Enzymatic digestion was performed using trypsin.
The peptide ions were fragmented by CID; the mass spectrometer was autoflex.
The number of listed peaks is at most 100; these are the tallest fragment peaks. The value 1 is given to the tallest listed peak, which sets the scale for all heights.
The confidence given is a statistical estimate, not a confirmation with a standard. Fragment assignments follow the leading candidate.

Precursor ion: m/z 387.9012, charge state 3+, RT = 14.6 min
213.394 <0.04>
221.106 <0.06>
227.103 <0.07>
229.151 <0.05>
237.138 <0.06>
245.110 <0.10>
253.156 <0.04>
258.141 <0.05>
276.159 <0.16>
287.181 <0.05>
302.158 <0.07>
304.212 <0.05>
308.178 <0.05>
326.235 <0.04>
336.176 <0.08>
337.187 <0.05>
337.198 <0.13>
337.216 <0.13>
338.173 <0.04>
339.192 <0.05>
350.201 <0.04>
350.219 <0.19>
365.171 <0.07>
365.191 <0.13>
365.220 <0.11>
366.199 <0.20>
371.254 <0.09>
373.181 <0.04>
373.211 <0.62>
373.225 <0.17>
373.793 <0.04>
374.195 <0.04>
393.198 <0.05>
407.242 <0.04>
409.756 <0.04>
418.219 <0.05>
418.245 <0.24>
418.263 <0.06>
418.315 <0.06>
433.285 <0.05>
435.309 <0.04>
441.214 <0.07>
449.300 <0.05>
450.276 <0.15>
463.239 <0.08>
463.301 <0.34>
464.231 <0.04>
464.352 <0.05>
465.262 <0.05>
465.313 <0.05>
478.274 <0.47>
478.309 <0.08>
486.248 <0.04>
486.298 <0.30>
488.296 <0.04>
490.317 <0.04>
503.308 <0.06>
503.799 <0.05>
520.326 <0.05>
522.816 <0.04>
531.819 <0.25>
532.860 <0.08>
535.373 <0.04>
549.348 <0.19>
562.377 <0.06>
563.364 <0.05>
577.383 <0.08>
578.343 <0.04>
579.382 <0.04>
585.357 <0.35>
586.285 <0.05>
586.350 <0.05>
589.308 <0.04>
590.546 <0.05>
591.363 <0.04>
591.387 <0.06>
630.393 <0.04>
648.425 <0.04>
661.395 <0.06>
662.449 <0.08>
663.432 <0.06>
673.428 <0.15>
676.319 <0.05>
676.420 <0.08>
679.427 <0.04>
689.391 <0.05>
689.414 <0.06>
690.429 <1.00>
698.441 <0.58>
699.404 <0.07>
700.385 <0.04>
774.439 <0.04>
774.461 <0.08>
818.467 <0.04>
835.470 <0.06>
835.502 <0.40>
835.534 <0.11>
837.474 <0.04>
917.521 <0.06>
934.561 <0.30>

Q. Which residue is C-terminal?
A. K (lysine).

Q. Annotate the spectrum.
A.
mz,ion
276.159,y2+ +EK
373.211,y3+ +P
486.298,y4+ +L
585.357,y5+ +V
698.441,y6+ +L
835.502,y7+ +H
418.263,y7++
934.561,y8+ +V
503.308,y9++ +A
531.819,y10++ +G
676.420,b7+
258.141,y2-H2O+
818.467,y7-NH3+
522.816,y10-H2O++
350.219,int. VHL
365.191,int. GAVH
463.301,int. HLVL

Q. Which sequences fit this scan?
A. VGAVHLVLPEK, probability 0.99